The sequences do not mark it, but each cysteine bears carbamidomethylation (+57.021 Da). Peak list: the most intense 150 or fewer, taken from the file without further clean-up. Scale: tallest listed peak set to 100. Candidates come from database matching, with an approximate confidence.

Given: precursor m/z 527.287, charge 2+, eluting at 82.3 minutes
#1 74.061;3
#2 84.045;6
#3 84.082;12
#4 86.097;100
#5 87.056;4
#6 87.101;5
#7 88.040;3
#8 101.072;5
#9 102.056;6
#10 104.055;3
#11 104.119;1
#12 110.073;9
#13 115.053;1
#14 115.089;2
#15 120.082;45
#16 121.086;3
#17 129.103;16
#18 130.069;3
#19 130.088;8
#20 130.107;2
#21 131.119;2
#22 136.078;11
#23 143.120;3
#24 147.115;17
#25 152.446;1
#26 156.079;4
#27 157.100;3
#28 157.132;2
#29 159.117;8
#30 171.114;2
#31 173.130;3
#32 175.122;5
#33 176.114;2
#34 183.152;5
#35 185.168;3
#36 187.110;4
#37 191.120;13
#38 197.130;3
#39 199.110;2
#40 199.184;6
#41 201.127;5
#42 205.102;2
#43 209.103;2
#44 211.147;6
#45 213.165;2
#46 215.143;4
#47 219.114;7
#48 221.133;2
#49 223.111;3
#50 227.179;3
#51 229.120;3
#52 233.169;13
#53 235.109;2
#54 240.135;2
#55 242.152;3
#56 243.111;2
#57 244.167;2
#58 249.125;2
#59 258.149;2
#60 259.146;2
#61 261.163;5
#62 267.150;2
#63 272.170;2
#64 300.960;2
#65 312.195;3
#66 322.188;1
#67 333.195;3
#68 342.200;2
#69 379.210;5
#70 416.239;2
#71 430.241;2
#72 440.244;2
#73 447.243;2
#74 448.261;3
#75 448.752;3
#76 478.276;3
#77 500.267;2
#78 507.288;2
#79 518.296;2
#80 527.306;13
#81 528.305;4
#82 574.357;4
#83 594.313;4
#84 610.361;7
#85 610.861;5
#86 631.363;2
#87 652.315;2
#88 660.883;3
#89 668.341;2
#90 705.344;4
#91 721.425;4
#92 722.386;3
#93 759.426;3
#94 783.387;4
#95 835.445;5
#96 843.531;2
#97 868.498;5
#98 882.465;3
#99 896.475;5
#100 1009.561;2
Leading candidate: AFLQFNWK
Chance of being right: 60%
Other contenders: something else 40%
Peak identities: 84.05: immonium Q-NH3; 84.08: immonium K-NH3; 86.10: immonium L/I; 87.06: immonium N; 87.10: immonium L/I isotope; 101.07: immonium Q; 120.08: immonium F; 121.09: immonium F isotope; 129.10: y1-H2O; 130.09: y1-NH3; 130.11: y1-H2O isotope; 147.12: y1; 191.12: a2; 219.11: b2; 233.17: int(FL-CO); 242.15: int(LQ); 261.16: int(FL); 333.20: y2; 447.24: y3; 594.31: y4; 705.34: y5-NH3; 835.45: y6

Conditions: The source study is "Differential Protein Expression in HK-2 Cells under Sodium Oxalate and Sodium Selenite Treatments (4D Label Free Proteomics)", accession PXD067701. The analysed material came from Homo sapiens. Experimental condition: strain: HK-2; material: cells. The digest was prepared with trypsin. Data were collected with HCD fragmentation on Q Exactive.